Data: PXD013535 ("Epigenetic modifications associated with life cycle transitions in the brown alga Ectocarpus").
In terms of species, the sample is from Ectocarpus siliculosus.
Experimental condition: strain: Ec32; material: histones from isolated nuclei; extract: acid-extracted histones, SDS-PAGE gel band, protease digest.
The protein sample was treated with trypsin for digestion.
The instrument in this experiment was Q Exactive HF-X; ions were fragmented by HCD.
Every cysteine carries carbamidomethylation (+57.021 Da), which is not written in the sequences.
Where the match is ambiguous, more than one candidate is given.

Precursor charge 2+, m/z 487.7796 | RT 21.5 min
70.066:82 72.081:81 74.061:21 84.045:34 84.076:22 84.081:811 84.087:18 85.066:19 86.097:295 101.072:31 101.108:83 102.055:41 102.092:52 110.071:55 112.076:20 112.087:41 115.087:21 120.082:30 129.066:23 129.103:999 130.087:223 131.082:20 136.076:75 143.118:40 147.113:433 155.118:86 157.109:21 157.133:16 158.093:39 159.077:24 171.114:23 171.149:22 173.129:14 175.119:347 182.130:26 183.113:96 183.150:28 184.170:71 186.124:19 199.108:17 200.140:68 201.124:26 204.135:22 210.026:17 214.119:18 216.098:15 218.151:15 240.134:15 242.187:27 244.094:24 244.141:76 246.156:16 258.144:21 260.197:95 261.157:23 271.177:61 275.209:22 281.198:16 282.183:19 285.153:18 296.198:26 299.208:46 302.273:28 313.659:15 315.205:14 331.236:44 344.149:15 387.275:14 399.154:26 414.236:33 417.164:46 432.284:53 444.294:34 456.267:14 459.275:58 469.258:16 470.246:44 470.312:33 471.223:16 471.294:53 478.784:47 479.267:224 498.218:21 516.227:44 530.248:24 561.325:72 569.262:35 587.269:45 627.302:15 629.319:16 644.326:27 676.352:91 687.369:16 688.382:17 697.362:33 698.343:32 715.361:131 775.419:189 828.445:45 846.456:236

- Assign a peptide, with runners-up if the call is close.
  KAVDETAIK 0.99

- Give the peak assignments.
  72.081,immonium V
74.061,immonium T
84.045,immonium E-H2O
84.081,immonium K-NH3
86.097,immonium L/I
101.108,a1+
102.055,immonium E
129.103,y1-H2O+
130.087,y1-NH3+
147.113,y1+
182.130,b2-H2O+
183.113,b2-NH3+
199.108,b4-NH3++
200.140,b2+
242.187,y2-H2O+
260.197,y2+
281.198,b3-H2O+
282.183,b3-NH3+
299.208,b3+
313.659,b6-H2O++
331.236,y3+
414.236,b4+
417.164,int. DETA
432.284,y4+
479.267,prec-NH3++
561.325,y5+
627.302,b6-NH3+
644.326,b6+
676.352,y6+
687.369,a7+
698.343,b7-NH3+
715.361,b7+
775.419,y7+
828.445,b8+
846.456,y8+

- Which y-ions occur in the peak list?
  y1, y2, y3, y4, y5, y6, y7 and y8.